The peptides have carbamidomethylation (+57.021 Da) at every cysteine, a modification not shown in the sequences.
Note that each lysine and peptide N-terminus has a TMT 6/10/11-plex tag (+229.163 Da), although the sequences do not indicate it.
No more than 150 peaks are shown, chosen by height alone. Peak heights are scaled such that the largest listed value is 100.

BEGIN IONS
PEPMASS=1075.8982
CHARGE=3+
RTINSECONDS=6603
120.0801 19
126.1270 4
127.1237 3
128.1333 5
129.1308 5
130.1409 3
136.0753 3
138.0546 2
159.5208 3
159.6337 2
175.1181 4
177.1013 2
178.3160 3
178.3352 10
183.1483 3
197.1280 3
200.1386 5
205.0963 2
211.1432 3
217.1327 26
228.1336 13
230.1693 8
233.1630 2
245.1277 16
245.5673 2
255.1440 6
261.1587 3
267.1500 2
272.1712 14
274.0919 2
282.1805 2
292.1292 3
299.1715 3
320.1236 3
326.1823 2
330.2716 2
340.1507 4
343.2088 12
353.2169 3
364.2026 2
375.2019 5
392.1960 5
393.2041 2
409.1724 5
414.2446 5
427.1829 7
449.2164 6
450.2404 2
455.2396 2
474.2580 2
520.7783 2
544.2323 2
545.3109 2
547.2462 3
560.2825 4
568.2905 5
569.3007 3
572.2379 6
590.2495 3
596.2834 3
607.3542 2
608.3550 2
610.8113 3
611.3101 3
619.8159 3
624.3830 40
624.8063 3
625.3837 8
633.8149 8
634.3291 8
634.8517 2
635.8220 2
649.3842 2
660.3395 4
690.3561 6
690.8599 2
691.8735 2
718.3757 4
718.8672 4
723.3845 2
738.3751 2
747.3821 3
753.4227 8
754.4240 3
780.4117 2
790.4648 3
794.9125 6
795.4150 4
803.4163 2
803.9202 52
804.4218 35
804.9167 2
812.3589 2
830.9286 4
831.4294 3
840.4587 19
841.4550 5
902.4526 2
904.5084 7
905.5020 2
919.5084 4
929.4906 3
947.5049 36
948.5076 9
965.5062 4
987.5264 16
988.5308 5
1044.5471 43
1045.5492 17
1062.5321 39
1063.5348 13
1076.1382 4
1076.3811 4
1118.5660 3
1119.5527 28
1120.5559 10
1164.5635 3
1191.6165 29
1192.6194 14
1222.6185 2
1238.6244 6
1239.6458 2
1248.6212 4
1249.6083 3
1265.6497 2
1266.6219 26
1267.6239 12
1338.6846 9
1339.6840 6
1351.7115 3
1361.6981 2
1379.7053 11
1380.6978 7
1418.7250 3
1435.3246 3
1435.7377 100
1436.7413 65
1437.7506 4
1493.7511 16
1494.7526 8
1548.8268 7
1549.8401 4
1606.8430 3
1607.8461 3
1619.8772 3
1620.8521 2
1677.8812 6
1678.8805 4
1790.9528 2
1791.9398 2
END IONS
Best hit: unassigned
Neutral mass: 3224.673 Da

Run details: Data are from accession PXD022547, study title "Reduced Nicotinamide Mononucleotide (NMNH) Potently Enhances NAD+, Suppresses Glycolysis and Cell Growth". Taxon: Homo sapiens. Sample conditions: material: cultured cells. enzyme=trypsin. Spectra from Orbitrap Fusion Lumos, fragmentation method HCD.